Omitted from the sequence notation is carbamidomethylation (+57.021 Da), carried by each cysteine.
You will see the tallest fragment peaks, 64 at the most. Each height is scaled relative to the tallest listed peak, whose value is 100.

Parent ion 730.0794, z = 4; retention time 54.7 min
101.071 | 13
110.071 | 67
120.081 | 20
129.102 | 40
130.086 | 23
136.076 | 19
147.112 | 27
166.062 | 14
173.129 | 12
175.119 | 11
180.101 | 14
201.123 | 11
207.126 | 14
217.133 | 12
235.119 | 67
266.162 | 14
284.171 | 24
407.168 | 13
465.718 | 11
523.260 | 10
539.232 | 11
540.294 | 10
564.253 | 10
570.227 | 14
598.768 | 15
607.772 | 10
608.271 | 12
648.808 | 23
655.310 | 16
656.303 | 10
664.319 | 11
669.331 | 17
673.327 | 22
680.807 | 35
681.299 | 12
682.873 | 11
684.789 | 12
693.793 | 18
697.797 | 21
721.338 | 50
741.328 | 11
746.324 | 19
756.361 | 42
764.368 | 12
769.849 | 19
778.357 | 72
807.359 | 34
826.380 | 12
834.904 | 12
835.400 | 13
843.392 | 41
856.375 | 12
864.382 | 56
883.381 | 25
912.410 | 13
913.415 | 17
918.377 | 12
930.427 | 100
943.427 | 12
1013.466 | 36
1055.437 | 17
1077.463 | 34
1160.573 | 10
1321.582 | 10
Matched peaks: y1+ at 147.112, y2+ at 284.171, y4+ at 540.294, y5+ at 669.331, y6+ at 756.361, y7+ at 843.392, y8+ at 930.427, y8++ at 465.718, y9+ at 1077.463, y9++ at 539.232, b4+ at 407.168, b5+ at 570.227, b8+ at 918.377, b9+ at 1055.437, b12++ at 693.793, b14++ at 807.359, b15++ at 864.382, y1-H2O+ at 129.102, y1-NH3+ at 130.086, y2-H2O+ at 266.162, y4-NH3+ at 523.260, y7-NH3+ at 826.380, y8-H2O+ at 912.410, y8-NH3+ at 913.415, y9-CH4SO+ at 1013.466, b12-H2O++ at 684.789, b13-H2O++ at 741.328, internal-SI-CO at 173.129, internal-SI at 201.123, internal-PH-CO at 207.126, internal-PH at 235.119, internal-PFSINN at 673.327, internal-PHYSFN at 746.324, imm(Q) at 101.071, imm(H) at 110.071, imm(F) at 120.081, imm(Y) at 136.076
Hits:
1. GDPHYSFNHPFSINNLM[Oxidation]SSSEQQHK (99%)
Formula: C126H181N37O42S | Calculated monoisotopic mass: 2916.2886 Da | Cleavages seen: 15 of 24 | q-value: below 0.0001 | Observed mass: 2916.288 Da

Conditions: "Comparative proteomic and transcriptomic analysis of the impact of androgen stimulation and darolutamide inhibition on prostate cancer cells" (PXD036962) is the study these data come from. Sampled organism(s): Homo sapiens. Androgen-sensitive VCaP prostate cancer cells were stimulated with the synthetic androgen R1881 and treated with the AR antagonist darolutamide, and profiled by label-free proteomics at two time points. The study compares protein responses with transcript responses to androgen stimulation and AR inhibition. Recorded for this sample: strain: VCaP; material: prostate cancer cell line. The proteins had been digested by trypsin. The measurements used Q Exactive Plus as the mass spectrometer and HCD for fragmentation.